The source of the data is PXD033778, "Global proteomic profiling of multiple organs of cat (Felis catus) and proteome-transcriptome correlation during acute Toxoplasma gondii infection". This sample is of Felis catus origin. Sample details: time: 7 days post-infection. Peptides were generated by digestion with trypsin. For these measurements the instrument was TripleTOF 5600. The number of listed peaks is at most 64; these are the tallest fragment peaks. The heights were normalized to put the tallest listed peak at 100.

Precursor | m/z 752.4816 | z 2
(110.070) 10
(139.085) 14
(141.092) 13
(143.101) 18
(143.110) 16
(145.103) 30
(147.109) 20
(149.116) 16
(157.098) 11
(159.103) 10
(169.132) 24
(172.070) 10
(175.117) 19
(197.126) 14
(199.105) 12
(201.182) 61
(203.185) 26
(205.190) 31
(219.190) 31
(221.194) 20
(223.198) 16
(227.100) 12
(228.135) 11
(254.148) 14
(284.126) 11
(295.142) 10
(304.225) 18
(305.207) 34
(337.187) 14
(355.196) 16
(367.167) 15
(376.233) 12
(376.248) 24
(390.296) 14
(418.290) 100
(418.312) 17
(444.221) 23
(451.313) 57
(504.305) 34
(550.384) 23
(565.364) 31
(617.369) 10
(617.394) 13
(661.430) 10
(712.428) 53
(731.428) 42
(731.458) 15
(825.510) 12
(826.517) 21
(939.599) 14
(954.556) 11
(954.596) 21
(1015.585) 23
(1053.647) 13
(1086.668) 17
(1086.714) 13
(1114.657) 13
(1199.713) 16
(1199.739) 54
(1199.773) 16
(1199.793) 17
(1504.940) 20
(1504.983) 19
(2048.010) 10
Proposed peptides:
1. (+304.21)-LFFLQVK(+304.21) with an M+1 precursor 0.70
2. another sequence or form 0.30
Fragment ions: 305.207 cleaved tag; 390.296 a1; 418.290 b1; 451.313 y1; 550.384 y2; 565.364 b2; 712.428 b3; 825.510 b4; 826.517 b4 M+1